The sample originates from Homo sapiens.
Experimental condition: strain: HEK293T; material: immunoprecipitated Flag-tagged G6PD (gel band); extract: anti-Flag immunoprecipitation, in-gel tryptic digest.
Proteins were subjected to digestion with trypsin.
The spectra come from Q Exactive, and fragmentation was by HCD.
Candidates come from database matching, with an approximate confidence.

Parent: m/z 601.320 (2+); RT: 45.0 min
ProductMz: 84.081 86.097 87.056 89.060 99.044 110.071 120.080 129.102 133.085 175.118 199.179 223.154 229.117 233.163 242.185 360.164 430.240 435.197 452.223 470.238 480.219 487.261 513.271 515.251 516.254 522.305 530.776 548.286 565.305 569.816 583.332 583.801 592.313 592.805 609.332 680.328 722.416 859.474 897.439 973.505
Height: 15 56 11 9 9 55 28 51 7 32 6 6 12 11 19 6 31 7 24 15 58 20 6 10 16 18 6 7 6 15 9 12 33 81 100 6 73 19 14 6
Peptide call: (fo)-LSNHISSLFR
Match confidence: fairly confident, 85%
Elemental formula: C53H84N16O16; Monoisotopic mass: 1200.6251 Da; Intensity explained: 73%; Bonds covered: 7 of 9; From protein: Glucose-6-phosphate 1-dehydrogenase (G6PD, P11413); Location: 183-192; Observed mass: 1200.625 Da; Order taken from the database: S7-F9
Labelled peaks: immonium L/I (86.097), immonium N (87.056), immonium H (110.071), immonium F (120.080), y(1) (175.118), b(2) (229.117), y(7) 2+ (430.240), a(4) (452.223), b(4) (480.219), y(8) 2+ (487.261), y(4) (522.305), y(9) 2+ (530.776), prec-H2O 2+ (592.313), prec-NH3 2+ (592.805), y(5) (609.332), b(6) (680.328), y(6) (722.416), y(7) (859.474), y(8) (973.505)